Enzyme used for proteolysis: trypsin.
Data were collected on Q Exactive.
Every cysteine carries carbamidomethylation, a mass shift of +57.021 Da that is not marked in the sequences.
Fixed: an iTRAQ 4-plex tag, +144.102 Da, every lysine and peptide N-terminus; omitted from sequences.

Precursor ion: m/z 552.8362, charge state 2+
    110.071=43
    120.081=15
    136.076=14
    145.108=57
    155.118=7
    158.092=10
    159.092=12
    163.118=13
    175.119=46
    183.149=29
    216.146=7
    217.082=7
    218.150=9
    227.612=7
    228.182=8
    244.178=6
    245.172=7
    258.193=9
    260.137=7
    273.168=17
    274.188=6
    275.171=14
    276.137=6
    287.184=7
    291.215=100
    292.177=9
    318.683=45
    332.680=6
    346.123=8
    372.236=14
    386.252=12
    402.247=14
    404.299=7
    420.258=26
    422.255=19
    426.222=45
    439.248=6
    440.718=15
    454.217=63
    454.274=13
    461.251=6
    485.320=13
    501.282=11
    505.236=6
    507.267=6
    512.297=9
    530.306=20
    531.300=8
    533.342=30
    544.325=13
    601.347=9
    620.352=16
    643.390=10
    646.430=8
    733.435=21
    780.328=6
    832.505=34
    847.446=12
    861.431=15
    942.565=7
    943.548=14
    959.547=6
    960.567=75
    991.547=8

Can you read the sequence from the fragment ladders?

The precursor ion (m/z 552.8362, charge 2+) has a neutral mass of 1103.658 Da.

Series: y; read from: C-terminus; start: water plus a proton (19.018):
y1 175.119: +156.101 = R
y? 507.267: +332.148 = a gap (residues unknown)
y? 620.352: +113.085 = L/I
y? 733.435: +113.083 = L/I
y? 832.505: +99.070 = V
How far from the last y ion to MH+? 272.16 = Q with the terminal +144.10

b ladder from the N-terminus, baseline proton = 1.007:
b1 273.168: +272.161 = Q with the terminal +144.10
b2 372.236: +99.068 = V
b3 485.320: +113.084 = L/I

So far the sequence reads QVLL<332.148>R, with masses in place of the unread parts. I and L are not distinguished.

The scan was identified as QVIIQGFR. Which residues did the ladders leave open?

QGF weighs 332.148, for the gap of 332.148.
Whole peptide: calculated 1103.657 Da, measured 1103.658.

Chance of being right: 0.98
Annotation: 175.119 = y1, 507.267 = y4, 620.352 = y5, 733.435 = y6, 832.505 = y7, 273.168 = b1, 372.236 = b2, 485.320 = b3, 158.092 = y1-NH3, 245.172 = a1, 544.325 = p-NH3^2, 120.081 = imm(F), 145.108 = intact tag